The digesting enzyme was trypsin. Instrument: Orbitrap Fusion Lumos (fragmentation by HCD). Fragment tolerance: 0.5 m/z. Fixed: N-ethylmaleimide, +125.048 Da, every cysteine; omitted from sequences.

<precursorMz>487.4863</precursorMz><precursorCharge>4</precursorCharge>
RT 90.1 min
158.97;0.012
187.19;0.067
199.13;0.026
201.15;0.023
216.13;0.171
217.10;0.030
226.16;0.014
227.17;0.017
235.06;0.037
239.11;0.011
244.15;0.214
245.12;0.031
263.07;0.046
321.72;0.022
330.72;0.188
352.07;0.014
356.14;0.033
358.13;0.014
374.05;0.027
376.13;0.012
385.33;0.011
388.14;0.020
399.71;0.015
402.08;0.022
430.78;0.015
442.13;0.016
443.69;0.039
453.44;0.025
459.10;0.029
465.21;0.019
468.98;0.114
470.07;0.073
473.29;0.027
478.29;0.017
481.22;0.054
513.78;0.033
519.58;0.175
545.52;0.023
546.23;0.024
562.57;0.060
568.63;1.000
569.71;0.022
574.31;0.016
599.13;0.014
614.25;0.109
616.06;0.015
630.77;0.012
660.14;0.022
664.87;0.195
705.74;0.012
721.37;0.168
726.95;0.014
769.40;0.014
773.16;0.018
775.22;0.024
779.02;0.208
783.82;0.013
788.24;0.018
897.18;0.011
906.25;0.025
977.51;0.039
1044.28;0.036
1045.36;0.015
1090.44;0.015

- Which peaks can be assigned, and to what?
  216.13  a(2)
244.15  b(2)
330.72  y(5) 2+
443.69  y(11) 3+
519.58  y(13) 3+ or b(13)-NH3 3+
568.63  y(14) 3+
614.25  y(10) 2+
664.87  y(11) 2+
721.37  y(12) 2+
775.22  y(6)
779.02  y(13) 2+
906.25  y(7)
977.51  y(8)

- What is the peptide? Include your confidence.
  GWFDITHIAMDERPMK
Confidence: 99%

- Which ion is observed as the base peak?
  Assignment for m/z 568.63: y(14) 3+, i.e. the last 14 residues (FDITHIAMDERPMK), charge 3+.